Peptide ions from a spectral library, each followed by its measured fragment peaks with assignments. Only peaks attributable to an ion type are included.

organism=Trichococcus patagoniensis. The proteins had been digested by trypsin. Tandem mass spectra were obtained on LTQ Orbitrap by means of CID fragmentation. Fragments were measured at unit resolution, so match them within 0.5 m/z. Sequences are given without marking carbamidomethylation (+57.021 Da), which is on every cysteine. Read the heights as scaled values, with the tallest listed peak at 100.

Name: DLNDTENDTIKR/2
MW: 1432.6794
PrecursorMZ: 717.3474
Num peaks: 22
228.9 6 b2
458.1 7 b4
489.0 21 y8++
517.4 22 y4
546.1 16 y9++
559.2 9 b5
594.2 5 y10-H2O++
632.4 9 y5
651.0 21 y11-H2O++
659.9 100 y11++
708.2 39 precursor-H2O++
746.4 27 y6
747.4 6 y6 iso1
875.4 32 y7
876.5 5 y7 iso1
900.1 7 b8-NH3
917.2 11 b8
959.4 6 y8-NH3
976.4 47 y8
977.5 10 y8 iso1
1091.3 20 y9
1205.5 15 y10
ID confidence: confident

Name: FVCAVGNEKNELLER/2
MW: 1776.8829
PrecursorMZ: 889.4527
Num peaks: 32
379.2 6 a3
407.3 8 b3
417.2 6 y3
477.9 15 b4
530.4 8 y4
549.0 5 a5
577.1 8 b5
601.2 4 y10++
650.9 6 y11++
686.3 8 y12++
757.3 5 y13-H2O++
766.5 80 y13++
773.5 16 y6
815.9 8 y14++
860.0 5 b8-NH3
877.3 6 b8
880.7 32 precursor-H2O++
901.5 15 y7
1030.4 11 y8
1127.4 4 y9-NH3
1144.4 16 y9
1184.4 11 y10-NH3
1185.4 4 y10-NH3 iso1
1201.5 100 y10
1202.7 28 y10 iso1
1248.4 12 b11
1283.5 5 y11-NH3
1300.6 27 y11
1301.7 9 y11 iso1
1371.6 11 y12
1531.7 5 y13
1603.5 14 b14
ID confidence: confident

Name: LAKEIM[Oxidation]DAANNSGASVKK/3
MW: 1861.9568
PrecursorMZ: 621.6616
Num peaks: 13
452.7 47 y9++
523.7 27 y11++
560.3 90 y16+++
589.2 45 y6
594.6 47 b11++
676.3 42 y7
711.3 73 y14++
817.2 34 b7
839.8 44 y16++
859.3 100 b17++
875.3 29 y17++
888.5 44 b8
904.4 32 y9
ID confidence: confident

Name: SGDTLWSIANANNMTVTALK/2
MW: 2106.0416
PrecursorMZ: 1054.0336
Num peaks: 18
432.3 8 y4
642.2 10 b6-H2O
660.0 12 b6
832.3 7 a8
842.3 32 b8-H2O
873.7 9 y16++
877.3 7 y8
931.3 25 b9
991.6 34 y9
1116.3 11 b11
1176.3 64 y11
1247.2 100 y12
1248.4 31 y12 iso1
1327.5 11 b13-NH3
1344.6 10 b13
1430.5 11 y14-NH3
1447.5 40 y14
1675.3 9 b16
ID confidence: confident